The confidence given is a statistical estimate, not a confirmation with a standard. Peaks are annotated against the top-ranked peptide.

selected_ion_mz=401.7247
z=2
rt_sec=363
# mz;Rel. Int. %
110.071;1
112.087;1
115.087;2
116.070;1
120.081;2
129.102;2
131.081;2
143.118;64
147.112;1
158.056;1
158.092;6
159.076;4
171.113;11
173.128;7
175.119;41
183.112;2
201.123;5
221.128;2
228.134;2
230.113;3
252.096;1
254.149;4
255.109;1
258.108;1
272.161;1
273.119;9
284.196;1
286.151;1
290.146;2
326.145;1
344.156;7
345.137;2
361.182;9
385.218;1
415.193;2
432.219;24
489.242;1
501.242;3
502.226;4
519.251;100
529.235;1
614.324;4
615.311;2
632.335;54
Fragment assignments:
  112.09 imm. R-NH3
  131.08 int(SA-CO)
  143.12 a2
  158.09 y1-NH3
  159.08 int(SA)
  171.11 b2
  173.13 int(IS-CO)
  175.12 y1
  183.11 int(IS-H2O)
  201.12 int(IS)
  230.11 int(SAA)
  254.15 int(ISA-H2O)
  258.11 int(AAD)
  272.16 int(ISA)
  273.12 y2-NH3
  284.20 b3
  290.15 y2
  344.16 y3-NH3
  361.18 y3
  415.19 y4-NH3
  432.22 y4
  501.24 y5-H2O
  502.23 y5-NH3
  519.25 y5
  614.32 y6-H2O
  615.31 y6-NH3
  632.34 y6
Suggested sequence: GIISAADR (high)
Calculated mass: 801.4345 Da; Share of listed intensity explained: 94%; Neutral mass: 801.435 Da; Order not fixed by the main ion series: G1-I2

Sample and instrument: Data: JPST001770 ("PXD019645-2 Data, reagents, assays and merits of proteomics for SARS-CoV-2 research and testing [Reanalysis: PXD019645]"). Protein cleavage by trypsin. Measurements were performed with Orbitrap Fusion Lumos as the instrument.